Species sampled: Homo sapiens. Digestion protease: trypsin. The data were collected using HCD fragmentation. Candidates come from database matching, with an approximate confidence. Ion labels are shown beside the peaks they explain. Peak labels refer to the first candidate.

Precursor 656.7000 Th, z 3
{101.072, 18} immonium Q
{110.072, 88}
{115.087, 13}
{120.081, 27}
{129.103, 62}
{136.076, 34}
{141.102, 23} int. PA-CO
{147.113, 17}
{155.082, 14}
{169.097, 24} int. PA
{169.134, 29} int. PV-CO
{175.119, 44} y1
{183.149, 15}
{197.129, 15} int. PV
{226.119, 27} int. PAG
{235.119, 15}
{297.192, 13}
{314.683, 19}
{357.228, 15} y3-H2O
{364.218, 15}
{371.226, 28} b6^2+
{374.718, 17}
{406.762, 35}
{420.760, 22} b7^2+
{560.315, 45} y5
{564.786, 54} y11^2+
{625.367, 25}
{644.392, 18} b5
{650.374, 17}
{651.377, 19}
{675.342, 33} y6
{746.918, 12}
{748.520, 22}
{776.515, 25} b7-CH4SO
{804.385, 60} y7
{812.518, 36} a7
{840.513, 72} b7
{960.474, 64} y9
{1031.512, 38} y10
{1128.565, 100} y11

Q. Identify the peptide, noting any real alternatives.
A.
#1 KRVM[+15.9949]IPVPAGVEDGQTVR: very strong, 99%

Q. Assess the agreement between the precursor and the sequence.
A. The error is +8.1 ppm relative to the theoretical m/z of 656.6947.

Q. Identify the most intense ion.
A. It is y11 at m/z 1128.565: the last 11 residues (PAGVEDGQTVR), charge 1+.